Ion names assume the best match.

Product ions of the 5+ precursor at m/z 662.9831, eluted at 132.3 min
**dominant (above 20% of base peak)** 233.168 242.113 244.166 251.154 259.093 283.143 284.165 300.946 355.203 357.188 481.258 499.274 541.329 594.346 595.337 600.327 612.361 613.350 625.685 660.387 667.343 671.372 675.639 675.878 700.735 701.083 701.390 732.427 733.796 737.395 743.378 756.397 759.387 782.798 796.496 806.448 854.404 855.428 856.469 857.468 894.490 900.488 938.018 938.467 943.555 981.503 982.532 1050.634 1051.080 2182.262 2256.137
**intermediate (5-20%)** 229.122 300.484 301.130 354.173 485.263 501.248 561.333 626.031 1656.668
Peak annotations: y_2 (244.166) | y_7 (796.496) | y_8 (943.555) | y_17^2 (938.018) | y_17^3 (625.685) | y_19^3 (700.735) | y_22^3 (806.448) | y_25^3 (900.488) | b_2 (251.154) | b_4 (499.274) | b_5 (612.361) | b_6^2 (355.203) | b_8 (894.490) | y_20-NH3 (2182.262) | b_4-H2O (481.258) | b_5-H2O (594.346) | internal PGQAF (501.248)
Best candidate: HIFTIPGQAFVPKPEVDVGVVHFTPLIQPK, 0.90
Precursor mass error: +15.5 ppm | Share of listed intensity explained: 36% | Backbone bonds with an ion: 10 of 29 | Source protein: Dimethyladenosine transferase 1, mitochondrial (TFB1M, Q8WVM0) | Position in protein: 208-237 | Organism: Homo sapiens

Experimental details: Derived from Homo sapiens. Conditions of this sample: strain: HK-2; material: cells; treatment: sodium oxalate. Digestion was done with trypsin. Instrument: Q Exactive; fragmentation: HCD.